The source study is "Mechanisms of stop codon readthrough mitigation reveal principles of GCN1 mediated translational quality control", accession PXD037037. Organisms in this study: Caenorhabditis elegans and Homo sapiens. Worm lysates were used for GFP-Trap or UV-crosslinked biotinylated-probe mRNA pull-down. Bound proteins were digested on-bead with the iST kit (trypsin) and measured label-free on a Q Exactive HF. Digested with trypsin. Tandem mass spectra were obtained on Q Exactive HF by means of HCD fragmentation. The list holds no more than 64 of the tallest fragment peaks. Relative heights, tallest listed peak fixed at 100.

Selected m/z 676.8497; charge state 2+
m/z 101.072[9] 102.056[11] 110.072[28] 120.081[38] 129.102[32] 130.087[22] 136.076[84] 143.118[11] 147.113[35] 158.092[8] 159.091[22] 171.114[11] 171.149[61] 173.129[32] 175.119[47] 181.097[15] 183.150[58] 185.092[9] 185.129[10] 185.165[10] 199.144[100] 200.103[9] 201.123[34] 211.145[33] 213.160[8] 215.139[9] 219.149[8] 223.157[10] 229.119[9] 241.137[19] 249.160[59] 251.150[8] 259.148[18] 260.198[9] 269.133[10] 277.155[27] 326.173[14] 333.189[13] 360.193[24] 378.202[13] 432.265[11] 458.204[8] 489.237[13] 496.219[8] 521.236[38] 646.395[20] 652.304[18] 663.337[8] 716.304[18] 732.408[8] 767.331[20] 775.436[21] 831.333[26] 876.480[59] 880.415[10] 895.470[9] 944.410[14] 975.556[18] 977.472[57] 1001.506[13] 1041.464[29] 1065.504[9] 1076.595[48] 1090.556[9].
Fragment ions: y1 (175.119); y4 (496.219); y6 (716.304); y7 (831.333); y8 (944.410); y9 (1041.464); y9²⁺ (521.236); b2 (199.144); y1-NH3 (158.092); y6-CH4SO (652.304); y7-CH4SO (767.331); y8-CH4SO (880.415); y9-CH4SO (977.472); y9-CH4SO²⁺ (489.237); y10-CH4SO (1090.556); a2 (171.149); int(PLD) (326.173); immonium Y (136.076)
Ranking: {"VVLPLDGYSSM(ox)R": "99%"}
Modified residues: oxidation on M11; Bonds covered: 7 of 11; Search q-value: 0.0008; Source protein: DUF4476 domain-containing protein (CELE_R148.3, Q8ITY8); Residues: 987-998; Observed mass: 1351.685 Da; Order taken from the database: G7-Y8, S9-M11